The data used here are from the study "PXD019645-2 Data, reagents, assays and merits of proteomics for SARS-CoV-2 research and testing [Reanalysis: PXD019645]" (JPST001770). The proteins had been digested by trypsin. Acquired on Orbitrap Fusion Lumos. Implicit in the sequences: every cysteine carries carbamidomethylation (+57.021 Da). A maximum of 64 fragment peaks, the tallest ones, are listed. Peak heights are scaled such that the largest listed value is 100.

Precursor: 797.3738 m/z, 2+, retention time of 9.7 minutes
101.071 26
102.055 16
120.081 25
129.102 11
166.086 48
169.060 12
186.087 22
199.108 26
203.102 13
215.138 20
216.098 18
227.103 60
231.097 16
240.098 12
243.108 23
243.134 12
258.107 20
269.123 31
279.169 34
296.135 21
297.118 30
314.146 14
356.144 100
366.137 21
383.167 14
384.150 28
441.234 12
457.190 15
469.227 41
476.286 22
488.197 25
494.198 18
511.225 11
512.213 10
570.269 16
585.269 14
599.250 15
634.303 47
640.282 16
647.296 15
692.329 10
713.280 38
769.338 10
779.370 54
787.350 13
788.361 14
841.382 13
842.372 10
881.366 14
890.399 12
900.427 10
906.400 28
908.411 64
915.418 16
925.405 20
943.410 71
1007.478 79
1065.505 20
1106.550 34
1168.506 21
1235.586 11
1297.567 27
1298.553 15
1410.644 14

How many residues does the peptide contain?
14 residues.

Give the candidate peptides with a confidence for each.
TEQEVVEGMDISTR
Match probability: 0.99

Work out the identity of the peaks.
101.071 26 imm Q
102.055 16 imm E
120.081 25 none
129.102 11 none
166.086 48 none
169.060 12 none
186.087 22 none
199.108 26 none
203.102 13 a2
215.138 20 none
216.098 18 none
227.103 60 none
231.097 16 b2
240.098 12 none
243.108 23 none
243.134 12 none
258.107 20 none
269.123 31 none
279.169 34 none
296.135 21 none
297.118 30 none
314.146 14 none
356.144 100 none
366.137 21 none
383.167 14 none
384.150 28 none
441.234 12 none
457.190 15 none
469.227 41 none
476.286 22 y4
488.197 25 b4
494.198 18 none
511.225 11 none
512.213 10 none
570.269 16 none
585.269 14 none
599.250 15 none
634.303 47 none
640.282 16 none
647.296 15 none
692.329 10 none
713.280 38 none
769.338 10 none
779.370 54 y7
787.350 13 none
788.361 14 precursor-H2O(2+)
841.382 13 none
842.372 10 none
881.366 14 none
890.399 12 y8-H2O
900.427 10 none
906.400 28 none
908.411 64 y8
915.418 16 none
925.405 20 none
943.410 71 none
1007.478 79 y9
1065.505 20 none
1106.550 34 y10
1168.506 21 none
1235.586 11 y11
1297.567 27 none
1298.553 15 none
1410.644 14 none

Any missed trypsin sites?
Count: 0.

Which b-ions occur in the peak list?
b2 and b4.

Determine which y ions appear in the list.
y4, y7, y8, y9, y10 and y11.

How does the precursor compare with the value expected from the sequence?
Calculation gives m/z 797.3749, hence an error of -1.4 ppm.